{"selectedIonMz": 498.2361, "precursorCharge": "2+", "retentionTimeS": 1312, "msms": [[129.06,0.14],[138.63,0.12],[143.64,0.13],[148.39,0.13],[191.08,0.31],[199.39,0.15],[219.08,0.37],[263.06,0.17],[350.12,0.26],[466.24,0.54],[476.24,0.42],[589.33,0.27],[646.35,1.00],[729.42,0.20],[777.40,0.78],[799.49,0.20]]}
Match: M(+15.99)AMGLATER
Assignment confidence: 99%
Elemental formula: C39H70N12O14S2; Monoisotopic mass: 994.4576 Da; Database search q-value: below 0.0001; Protein: Probable acetyl-CoA acetyltransferase (FEAC_16510, A0A0D8FTW0); Position in protein: 155-163; Stretches of unproven order: M1-A2, A6-R9
Explained peaks: 191.08 = a2, 219.08 = b2, 350.12 = b3, 466.24 = parent-CH4SO 2+, 476.24 = y4, 589.33 = y5, 646.35 = y6, 777.40 = y7

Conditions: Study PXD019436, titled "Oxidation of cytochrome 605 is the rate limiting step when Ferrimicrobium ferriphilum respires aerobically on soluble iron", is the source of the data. Sample origin: Ferrimicrobium acidiphilum DSM 19497. Digest: trypsin. Instrument: Orbitrap Fusion, HCD.